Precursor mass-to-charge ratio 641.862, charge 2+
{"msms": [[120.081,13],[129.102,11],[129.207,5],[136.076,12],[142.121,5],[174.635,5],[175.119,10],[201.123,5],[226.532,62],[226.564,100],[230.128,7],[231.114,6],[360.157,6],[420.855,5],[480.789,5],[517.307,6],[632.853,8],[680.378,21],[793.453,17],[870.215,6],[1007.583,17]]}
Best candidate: QFTLLYTALGR
Conf.: high
Alternative assignments: n/a
Modified residues: none
Chemical formula: C60H95N15O16
Monoisotopic mass: 1281.7081 Da
Share of listed intensity explained: 27%
Protein: Enoyl reductase (ER) domain-containing protein (FOMPIDRAFT_1125780, S8E1Z0)
Residues: 268-278
Order not fixed by the main ion series: Q1-F2, T3-L4, L5-Y6, T7-G10
Interpreted peaks:
mz,ion
120.08,F immonium
136.08,Y immonium
175.12,y1
360.16,b3-NH3
517.31,y5
632.85,parent-H2O^2
793.45,y7
1007.58,y9

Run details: Sample source (organism): Fomitopsis pinicola. Peptides were generated by digestion with trypsin. Instrument: Orbitrap Exploris 480.